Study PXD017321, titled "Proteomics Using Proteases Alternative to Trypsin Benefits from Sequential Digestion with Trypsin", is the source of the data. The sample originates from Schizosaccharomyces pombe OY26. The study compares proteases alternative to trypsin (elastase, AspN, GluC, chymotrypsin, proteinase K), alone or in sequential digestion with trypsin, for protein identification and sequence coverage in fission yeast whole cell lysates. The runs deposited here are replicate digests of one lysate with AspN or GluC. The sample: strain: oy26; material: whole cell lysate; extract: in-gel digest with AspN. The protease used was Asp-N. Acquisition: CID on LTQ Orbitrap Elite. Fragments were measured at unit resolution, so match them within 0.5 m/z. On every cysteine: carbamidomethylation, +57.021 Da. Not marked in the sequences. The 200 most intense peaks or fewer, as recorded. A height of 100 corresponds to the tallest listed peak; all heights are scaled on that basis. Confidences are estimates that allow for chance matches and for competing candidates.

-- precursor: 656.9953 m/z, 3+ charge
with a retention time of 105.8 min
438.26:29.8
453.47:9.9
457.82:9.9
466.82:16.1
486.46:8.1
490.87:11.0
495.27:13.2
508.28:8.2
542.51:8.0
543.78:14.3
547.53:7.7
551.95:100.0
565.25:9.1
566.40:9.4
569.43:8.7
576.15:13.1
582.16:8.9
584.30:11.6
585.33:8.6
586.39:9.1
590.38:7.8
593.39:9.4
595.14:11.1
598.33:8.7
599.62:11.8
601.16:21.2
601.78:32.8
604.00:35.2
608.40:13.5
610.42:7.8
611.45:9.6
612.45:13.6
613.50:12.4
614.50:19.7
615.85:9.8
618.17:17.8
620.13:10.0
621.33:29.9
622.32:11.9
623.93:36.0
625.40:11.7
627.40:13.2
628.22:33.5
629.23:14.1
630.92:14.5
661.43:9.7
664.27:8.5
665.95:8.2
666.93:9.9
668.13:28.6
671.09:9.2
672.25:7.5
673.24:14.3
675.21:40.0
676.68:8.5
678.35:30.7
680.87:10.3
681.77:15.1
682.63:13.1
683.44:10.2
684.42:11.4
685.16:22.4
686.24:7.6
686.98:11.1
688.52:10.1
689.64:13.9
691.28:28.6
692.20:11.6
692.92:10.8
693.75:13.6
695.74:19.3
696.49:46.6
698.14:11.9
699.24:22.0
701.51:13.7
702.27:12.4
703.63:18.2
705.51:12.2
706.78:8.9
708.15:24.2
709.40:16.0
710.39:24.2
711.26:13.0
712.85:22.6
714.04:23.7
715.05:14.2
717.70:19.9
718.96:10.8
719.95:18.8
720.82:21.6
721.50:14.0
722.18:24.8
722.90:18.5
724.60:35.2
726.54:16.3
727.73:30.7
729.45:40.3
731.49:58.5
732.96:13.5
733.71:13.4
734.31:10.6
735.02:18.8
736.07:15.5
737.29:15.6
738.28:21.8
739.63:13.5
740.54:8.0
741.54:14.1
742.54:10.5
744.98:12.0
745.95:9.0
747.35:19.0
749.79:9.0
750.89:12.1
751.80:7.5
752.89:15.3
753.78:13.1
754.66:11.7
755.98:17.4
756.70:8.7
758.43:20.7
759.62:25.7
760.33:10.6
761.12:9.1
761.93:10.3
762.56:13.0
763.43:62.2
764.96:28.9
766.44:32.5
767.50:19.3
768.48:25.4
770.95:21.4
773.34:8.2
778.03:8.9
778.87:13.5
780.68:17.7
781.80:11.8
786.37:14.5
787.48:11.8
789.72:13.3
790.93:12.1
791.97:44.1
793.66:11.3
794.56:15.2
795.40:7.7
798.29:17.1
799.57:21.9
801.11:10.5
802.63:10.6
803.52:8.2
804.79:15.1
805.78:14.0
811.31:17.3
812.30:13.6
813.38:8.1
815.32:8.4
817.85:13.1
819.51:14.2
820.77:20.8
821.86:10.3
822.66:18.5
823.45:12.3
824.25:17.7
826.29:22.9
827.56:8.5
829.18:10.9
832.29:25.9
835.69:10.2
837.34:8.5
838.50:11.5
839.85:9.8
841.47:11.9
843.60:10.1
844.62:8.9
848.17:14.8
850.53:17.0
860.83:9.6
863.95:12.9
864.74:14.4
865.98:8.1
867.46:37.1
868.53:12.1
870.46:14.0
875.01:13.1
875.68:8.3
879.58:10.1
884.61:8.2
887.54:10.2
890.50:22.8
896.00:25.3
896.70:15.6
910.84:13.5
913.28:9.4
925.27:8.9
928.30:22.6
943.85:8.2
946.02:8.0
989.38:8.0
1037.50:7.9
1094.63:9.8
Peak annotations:
593.39: y(5)
989.38: y(11)
551.95: y(12)^2
601.78: y(13)^2
675.21: y(14)^2
731.49: y(15)^2
508.28: b(4)
621.33: b(5)
768.48: b(6)
867.46: b(7)
1037.50: b(9)
1094.63: b(10)
622.32: b(5) 13C
868.53: b(7) 13C
ID: MYNVIFVLGGPGAGKGTQC (confidence 99%)
Molecular formula: C87H137N23O25S2; Monoisotopic mass: 1967.9597 Da; Error: +2.2 ppm; Bond coverage: 8 of 18; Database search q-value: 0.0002; Species: Schizosaccharomyces pombe; Residues the ladder does not order: M1-V4, P11-G14, K15-C19